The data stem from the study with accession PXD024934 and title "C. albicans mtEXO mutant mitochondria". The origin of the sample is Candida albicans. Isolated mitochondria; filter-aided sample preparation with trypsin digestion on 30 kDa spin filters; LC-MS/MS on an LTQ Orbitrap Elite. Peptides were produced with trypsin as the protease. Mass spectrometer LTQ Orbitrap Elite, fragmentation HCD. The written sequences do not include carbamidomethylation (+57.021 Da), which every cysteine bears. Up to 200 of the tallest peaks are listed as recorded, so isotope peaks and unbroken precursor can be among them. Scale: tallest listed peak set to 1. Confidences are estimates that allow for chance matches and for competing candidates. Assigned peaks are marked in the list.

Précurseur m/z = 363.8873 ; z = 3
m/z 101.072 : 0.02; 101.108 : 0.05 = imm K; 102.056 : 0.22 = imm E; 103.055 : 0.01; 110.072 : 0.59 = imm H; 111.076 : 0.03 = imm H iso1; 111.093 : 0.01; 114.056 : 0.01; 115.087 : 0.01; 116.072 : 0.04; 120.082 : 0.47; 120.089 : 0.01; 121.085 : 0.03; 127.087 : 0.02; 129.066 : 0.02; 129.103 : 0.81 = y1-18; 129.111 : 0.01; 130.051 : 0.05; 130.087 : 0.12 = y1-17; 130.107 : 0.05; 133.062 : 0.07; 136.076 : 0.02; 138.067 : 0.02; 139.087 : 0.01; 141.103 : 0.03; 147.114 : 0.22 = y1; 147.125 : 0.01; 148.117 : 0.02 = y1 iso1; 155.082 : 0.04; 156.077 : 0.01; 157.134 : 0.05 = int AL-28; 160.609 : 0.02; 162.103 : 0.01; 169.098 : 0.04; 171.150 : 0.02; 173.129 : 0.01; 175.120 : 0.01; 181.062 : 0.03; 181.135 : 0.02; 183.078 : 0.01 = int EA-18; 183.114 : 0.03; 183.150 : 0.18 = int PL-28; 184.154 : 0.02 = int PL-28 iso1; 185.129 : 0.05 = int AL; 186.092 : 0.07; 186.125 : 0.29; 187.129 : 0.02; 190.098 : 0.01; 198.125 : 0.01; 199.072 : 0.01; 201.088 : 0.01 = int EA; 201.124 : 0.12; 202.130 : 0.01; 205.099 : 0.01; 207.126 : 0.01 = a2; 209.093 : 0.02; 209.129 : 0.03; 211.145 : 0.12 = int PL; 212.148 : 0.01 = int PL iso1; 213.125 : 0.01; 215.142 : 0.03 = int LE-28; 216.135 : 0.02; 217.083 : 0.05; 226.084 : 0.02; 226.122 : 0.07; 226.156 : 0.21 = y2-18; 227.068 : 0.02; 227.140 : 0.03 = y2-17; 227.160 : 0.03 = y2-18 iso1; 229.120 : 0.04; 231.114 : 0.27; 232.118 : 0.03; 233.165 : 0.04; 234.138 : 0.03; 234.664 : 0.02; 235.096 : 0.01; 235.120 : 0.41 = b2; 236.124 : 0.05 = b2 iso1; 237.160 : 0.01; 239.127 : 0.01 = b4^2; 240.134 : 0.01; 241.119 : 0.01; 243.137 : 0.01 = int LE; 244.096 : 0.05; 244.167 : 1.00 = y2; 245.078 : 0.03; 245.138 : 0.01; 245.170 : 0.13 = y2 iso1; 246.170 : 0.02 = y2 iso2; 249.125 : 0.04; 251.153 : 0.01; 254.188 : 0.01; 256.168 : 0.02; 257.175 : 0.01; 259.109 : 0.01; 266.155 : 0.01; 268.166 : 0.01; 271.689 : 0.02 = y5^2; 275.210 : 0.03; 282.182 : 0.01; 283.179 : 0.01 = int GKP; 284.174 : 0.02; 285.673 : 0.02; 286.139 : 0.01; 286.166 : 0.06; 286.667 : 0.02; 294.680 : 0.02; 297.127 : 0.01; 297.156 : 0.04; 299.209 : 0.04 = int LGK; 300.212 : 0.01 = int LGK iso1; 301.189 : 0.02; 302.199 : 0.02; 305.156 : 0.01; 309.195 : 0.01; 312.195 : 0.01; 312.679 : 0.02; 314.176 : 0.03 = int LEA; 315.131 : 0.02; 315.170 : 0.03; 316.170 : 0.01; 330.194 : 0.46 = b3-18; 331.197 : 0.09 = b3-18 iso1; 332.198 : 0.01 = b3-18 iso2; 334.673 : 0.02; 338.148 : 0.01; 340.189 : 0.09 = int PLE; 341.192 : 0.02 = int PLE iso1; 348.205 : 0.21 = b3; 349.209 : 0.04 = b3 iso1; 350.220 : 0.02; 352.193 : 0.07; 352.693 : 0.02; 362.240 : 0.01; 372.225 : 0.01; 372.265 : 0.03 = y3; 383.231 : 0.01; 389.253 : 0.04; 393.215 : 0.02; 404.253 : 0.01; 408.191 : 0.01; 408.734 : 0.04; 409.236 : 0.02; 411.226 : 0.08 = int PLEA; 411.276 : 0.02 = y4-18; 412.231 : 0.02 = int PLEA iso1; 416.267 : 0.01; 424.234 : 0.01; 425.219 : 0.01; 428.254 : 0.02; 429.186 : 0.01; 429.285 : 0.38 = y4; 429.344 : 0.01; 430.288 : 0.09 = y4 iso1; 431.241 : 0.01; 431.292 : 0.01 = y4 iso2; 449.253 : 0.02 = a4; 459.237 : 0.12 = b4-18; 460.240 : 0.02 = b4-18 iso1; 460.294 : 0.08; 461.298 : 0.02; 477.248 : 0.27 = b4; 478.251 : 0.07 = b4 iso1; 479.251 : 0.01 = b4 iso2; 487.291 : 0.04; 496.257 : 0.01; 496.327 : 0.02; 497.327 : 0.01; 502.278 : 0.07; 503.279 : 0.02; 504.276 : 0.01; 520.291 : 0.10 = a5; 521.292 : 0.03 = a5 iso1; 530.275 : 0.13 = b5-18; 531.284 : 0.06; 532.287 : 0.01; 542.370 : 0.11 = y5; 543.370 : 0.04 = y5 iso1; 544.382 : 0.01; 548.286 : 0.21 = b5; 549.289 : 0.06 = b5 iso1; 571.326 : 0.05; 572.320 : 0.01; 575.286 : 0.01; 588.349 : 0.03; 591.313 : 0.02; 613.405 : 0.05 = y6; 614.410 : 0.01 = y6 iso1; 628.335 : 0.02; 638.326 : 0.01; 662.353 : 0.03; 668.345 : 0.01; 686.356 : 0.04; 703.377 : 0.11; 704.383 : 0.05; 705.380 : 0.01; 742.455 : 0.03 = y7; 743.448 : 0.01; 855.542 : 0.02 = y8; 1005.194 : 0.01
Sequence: HPLEALGKPK
Chance of being right: 0.99
Modifications: none
Chemical formula: C50H84N14O13
Monoisotopic mass: 1088.6342 Da
Mass error: +5.4 ppm
Share of listed intensity explained: 64%
Order not shown by the fragments: H1-P2
Probable co-eluting peptide: GKELLDEANDKSK (4+, m/z 362.44): 186.125 (b2), 315.170 (b3), 362.240 (y3), 428.254 (b4), 591.313 (y5), 662.353 (y6)